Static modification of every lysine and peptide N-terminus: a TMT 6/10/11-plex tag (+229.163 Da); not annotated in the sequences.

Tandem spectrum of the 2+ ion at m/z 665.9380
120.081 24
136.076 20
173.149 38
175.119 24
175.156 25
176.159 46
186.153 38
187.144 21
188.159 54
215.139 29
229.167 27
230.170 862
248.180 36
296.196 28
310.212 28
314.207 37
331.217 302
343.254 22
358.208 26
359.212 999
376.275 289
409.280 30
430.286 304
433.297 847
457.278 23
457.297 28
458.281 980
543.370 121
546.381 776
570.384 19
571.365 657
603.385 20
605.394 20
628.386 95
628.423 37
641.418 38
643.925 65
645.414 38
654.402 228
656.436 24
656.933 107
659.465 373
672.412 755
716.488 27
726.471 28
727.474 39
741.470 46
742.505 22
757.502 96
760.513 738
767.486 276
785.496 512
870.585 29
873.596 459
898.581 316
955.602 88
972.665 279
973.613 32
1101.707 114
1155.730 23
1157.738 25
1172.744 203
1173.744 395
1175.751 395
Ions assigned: 376.275 = y1 +K, 433.297 = y2 +G, 546.381 = y3 +I, 659.465 = y4 +I, 760.513 = y5 +T, 873.596 = y6 +I, 972.665 = y7 +V, 359.212 = b1 +E, 458.281 = b2 +V, 571.365 = b3 +I, 672.412 = b4 +T, 785.496 = b5 +I, 898.581 = b6 +I, 955.602 = b7 +G, 742.505 = y5-H2O, 654.402 = b4-H2O, 767.486 = b5-H2O, 331.217 = a1, 430.286 = a2, 543.370 = a3, 757.502 = a5, 870.585 = a6, 656.933 = p-H2O++, 187.144 = internal IT-CO, 215.139 = internal IT, 296.196 = internal VIT-H2O, 314.207 = internal VIT, 230.170 = whole tag
Putative IDs:
  EVITIIGK - 0.99
Modifications: only the fixed ones; Elemental formula: C56[13C]8H113N11[15N]2O16; Monoisotopic mass: 1329.8637 Da; Intensity explained: 83%; Bonds covered: 7 of 7; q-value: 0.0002; Protein's organism: Drosophila melanogaster; Precursor neutral mass: 1329.861 Da; Order not shown by the fragments: none

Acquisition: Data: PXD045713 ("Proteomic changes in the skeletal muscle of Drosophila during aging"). The biological source of the sample is Drosophila melanogaster. Sample details: run type: fraction series; strain: w1118; material: thorax (skeletal muscle), male; mixed conditions: age 1 week and 8 weeks; fraction: 1. Proteins were subjected to digestion with trypsin. Spectra were acquired by HCD fragmentation; the instrument was Orbitrap Fusion.